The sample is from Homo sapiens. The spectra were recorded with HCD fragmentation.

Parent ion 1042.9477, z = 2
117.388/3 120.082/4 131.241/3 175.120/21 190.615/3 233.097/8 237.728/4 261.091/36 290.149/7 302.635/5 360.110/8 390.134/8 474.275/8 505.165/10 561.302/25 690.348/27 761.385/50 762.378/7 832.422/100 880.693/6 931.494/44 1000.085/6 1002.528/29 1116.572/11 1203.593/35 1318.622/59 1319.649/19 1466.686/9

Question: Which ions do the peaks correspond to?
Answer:
175.120 → y1
290.149 → y2
474.275 → y4
561.302 → y5
690.348 → y6
761.385 → y7
832.422 → y8
931.494 → y9
1002.528 → y10
1116.572 → y11
1203.593 → y12
1318.622 → y13
261.091 → b2
390.134 → b3
505.165 → b4
233.097 → a2
120.082 → imm(F)

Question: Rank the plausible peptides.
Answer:
1. MEEDDFDSNAVAAESALDR (prob. 99%)

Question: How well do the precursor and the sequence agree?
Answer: The m/z calculates to 1042.9393, so the error is +8.1 ppm.